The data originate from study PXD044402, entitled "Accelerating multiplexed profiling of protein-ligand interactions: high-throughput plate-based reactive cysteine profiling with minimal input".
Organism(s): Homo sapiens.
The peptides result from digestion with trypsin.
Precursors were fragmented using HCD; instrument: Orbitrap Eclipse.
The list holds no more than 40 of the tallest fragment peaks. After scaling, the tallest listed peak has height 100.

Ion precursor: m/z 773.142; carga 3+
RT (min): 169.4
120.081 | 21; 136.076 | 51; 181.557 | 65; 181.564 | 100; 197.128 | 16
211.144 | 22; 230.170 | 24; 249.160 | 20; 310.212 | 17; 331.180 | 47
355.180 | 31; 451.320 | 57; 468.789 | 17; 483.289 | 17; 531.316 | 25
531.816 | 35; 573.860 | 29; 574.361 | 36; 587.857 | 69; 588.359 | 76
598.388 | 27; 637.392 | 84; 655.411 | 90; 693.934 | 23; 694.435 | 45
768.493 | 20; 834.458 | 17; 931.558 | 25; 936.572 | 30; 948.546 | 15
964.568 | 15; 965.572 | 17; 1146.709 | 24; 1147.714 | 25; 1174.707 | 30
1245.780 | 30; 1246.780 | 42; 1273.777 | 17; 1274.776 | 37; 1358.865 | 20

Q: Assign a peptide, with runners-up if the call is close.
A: (tmtpro)-RWGFIPLVIYLGFK(tmtpro)
Conf.: 99%
Competing matches: n/a

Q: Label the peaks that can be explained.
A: {"y3": 655.411, "b8^2": 637.392, "b7^2 M+1": 588.359, "b7^2": 587.857, "y1": 451.320, "immonium Y": 136.076, "a8 M+1": 1246.780, "a8": 1245.780, "a5": 936.572, "b7": 1174.707, "y2": 598.388, "a7 M+1": 1147.714, "b6^2": 531.316, "y5": 931.558, "a7": 1146.709, "b9^2": 693.934, "IP internal": 211.144, "immonium F": 120.081, "y4": 768.493, "b5 M+1": 965.572, "b4-17": 834.458, "PLV internal": 310.212, "b8": 1273.777, "b5": 964.568}

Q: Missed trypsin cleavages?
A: The sequence shows 1: after R1.

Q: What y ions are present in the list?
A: y1, y2, y3, y4 and y5.